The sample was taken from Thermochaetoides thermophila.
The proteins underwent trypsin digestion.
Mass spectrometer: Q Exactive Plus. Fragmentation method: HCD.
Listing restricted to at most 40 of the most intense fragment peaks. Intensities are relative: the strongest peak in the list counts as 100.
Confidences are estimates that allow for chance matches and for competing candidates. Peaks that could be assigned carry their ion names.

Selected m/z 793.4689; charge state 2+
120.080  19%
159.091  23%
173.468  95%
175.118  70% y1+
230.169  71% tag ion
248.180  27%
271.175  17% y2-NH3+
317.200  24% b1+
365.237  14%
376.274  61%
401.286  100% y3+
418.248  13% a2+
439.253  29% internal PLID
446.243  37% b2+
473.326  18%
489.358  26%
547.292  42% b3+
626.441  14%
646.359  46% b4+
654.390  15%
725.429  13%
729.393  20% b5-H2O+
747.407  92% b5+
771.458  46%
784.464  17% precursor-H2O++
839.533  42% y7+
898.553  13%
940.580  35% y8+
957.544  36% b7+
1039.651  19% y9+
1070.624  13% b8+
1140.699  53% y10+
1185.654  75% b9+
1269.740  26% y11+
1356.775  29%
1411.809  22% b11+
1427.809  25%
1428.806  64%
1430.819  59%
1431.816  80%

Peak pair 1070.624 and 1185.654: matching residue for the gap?
A residue mass of 115.027, that of aspartate (D), matches the observed gap of 115.030.

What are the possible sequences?
[+229.1629]-SETVTPLIDILR
Assignment confidence: 99%
Other candidates: nothing close

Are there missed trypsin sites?
None.